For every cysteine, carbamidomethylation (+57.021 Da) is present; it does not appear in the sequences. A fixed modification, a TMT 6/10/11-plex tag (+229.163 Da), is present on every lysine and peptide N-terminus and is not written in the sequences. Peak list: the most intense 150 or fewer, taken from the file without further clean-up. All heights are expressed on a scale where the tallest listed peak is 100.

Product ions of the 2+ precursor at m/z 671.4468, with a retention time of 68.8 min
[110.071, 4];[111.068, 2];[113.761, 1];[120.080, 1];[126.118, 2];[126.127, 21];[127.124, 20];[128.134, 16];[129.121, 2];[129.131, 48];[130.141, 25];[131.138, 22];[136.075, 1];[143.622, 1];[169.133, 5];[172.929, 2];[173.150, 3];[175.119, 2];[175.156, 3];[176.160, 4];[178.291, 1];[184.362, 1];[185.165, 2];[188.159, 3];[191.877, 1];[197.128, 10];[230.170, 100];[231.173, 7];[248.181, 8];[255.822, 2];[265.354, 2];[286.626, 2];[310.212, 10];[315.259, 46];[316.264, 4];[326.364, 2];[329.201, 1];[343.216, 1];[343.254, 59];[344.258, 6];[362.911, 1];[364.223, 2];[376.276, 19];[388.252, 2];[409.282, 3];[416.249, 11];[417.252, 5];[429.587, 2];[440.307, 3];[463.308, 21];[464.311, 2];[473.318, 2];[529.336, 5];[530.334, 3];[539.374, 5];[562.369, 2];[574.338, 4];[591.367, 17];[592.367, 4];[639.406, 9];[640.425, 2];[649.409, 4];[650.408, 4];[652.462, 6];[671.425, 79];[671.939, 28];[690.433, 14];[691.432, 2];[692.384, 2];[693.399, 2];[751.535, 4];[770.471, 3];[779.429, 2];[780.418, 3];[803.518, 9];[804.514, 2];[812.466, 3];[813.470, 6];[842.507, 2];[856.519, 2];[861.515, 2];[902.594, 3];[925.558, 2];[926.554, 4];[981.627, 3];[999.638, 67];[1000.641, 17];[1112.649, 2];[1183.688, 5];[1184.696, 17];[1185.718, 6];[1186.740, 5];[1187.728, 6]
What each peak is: y1 376.276, y2 463.308, y3 591.367, y4 690.433, y5 803.518, y6 902.594, y7 999.638, b1 343.254, b2 440.307, b3 539.374, b4 652.462, b5 751.535, y3-NH3 574.338, y7-H2O 981.627, a1 315.259, int PV-CO 169.133, int PV 197.128, int PVL 310.212, int PVLV 409.282, cleaved tag 230.170, reporter 126.118, reporter 126.127, reporter 127.124, reporter 128.134, reporter 129.131, reporter 130.141, reporter 131.138, cleaved tag isotope 231.173, a1 isotope 316.264, b1 isotope 344.258, y2 isotope 464.311, y3 isotope 592.367, y4 isotope 691.432, y7 isotope 1000.641
First choice: IPVLVQSK (confidence 99%)
Elemental formula: C57[13C]8H114N12[15N]2O15; Calculated monoisotopic mass: 1340.8797 Da; Precursor error: -0.5 ppm; Share of listed intensity explained: 68%; Measured neutral mass: 1340.879 Da

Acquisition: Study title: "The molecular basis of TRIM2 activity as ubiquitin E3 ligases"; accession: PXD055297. Organisms in this study: Homo sapiens and Mus musculus. Sample details: method: TMT isobaric labelling, high pH reversed-phase fractionation, nanoLC-MS/MS DDA; fraction: fraction 7. Enzyme: trypsin. Peptide fragmentation: HCD.